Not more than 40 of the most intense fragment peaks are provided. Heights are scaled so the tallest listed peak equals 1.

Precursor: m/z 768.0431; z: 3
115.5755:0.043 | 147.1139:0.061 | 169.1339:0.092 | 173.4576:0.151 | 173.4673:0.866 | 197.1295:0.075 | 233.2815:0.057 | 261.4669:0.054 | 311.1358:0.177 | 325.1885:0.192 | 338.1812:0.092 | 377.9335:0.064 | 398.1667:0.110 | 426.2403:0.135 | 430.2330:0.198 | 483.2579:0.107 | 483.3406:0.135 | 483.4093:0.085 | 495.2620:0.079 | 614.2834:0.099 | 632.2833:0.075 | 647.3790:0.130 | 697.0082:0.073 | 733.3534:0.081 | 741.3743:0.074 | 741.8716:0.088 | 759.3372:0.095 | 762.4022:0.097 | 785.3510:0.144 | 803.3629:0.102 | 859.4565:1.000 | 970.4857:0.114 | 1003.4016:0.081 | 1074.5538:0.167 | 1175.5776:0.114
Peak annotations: y8+ (859.46), y8++ (430.23), internal PVQ (325.19), b3-H2O+ (311.14), y10+ (1074.55), b8-H2O+ (785.35), internal TPVQ (426.24), y6+ (647.38), y9-NH3+ (970.49), b4-H2O+ (398.17), b8+ (803.36), internal PDSSNI (614.28), y7+ (762.40), internal PV-CO (169.13), y14-NH3++ (741.87), internal PV (197.13), y1+ (147.11)
Peptide matches:
  EAQSSQATPVQTSQPDSSNIVK (confidence 90%)
Modified residues: none | Formula: C94H156N28O39 | Calculated monoisotopic mass: 2301.1084 Da | Precursor mass error: -0.4 ppm | Bond coverage: 6 of 21 | Protein match: 5'-3' exoribonuclease 1 (XRN1, Q8IZH2) | Neutral mass: 2301.107 Da

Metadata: Organism: Homo sapiens. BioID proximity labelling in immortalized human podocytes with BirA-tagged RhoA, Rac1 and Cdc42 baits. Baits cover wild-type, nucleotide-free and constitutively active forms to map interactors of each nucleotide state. Recorded for this sample: material: immortalized podocytes, streptavidin pulldown; treatment: BioID bait Cdc42; genotype: wild type. Digestion of the proteins employed trypsin. Run on Orbitrap Fusion.